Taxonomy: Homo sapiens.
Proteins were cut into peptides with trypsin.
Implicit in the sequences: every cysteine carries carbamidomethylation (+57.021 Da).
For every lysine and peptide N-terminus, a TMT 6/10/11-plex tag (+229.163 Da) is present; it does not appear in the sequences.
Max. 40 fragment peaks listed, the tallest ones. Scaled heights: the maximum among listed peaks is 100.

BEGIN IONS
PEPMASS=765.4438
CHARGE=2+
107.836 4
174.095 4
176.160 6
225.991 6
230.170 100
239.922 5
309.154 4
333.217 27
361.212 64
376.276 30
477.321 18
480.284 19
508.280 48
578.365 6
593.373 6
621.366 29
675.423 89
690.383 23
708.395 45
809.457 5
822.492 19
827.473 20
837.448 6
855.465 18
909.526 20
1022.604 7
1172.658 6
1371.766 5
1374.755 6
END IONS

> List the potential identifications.
MFLSFPTTK (0.99)

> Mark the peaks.
230.170 → whole tag
333.217 → a1
361.212 → b1
376.276 → y1
477.321 → y2
480.284 → a2
508.280 → b2
578.365 → y3
593.373 → a3
621.366 → b3
675.423 → y4
690.383 → b4-H2O
708.395 → b4
822.492 → y5
827.473 → a5
837.448 → b5-H2O
855.465 → b5
909.526 → y6
1022.604 → y7

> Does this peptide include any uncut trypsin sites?
Missed cleavages: none.

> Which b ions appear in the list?
b1, b2, b3, b4 and b5.